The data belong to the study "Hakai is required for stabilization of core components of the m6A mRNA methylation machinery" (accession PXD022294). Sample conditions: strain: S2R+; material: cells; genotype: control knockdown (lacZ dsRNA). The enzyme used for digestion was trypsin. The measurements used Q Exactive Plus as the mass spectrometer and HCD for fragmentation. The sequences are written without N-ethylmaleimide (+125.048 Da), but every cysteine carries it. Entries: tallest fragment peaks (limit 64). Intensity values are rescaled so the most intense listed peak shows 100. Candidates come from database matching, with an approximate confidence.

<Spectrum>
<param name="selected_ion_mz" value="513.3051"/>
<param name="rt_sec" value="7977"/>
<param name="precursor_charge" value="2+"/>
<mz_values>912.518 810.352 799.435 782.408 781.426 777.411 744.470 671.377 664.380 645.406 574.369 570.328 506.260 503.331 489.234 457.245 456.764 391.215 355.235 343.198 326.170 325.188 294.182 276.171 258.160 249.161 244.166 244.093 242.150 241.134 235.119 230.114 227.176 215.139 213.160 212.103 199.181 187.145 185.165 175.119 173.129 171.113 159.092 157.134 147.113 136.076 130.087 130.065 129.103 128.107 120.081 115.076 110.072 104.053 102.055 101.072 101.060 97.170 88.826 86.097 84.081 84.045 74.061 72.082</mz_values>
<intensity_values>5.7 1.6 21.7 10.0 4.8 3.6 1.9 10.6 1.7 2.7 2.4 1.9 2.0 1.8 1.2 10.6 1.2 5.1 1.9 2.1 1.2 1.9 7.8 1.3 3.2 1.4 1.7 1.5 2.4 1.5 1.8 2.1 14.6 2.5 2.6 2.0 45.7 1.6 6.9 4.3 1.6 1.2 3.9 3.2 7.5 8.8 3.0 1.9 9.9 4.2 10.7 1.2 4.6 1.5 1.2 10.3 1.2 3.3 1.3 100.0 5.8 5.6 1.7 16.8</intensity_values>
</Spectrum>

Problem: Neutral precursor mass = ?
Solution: Mass (neutral) 1024.596 Da, computed as (m/z − 1.00728) × 2.

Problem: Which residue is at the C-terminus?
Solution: K, that is, lysine.

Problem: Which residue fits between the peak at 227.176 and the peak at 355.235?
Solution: A residue mass of 128.059, that of glutamine (Q), matches the observed gap of 128.059.

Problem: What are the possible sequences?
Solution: LLQTIYFK (prob. 0.99)

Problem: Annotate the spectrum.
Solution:
74.061 imm. T
84.045 imm. Q-NH3
84.081 imm. K-NH3
86.097 imm. L/I
101.072 imm. Q
120.081 imm. F
129.103 y1-H2O
130.087 y1-NH3
136.076 imm. Y
147.113 y1
187.145 internal-TI-CO
199.181 a2
212.103 internal-QT-H2O
215.139 internal-TI
227.176 b2
230.114 internal-QT
242.150 internal-LQ
276.171 y2-H2O
294.182 y2
325.188 internal-LQT-H2O
343.198 internal-LQT
355.235 b3
391.215 y6-H2O++
456.764 y7++
457.245 y3
506.260 internal-QTIY
570.328 y4
671.377 y5
781.426 y6-H2O
782.408 y6-NH3
799.435 y6
912.518 y7
Another precursor seems to contribute: LVWVPHENQGFVAASIKR/4 at m/z 513.53, with y1 175.119, b2 213.160, y4 503.331, y5 574.369, y6 645.406, y7 744.470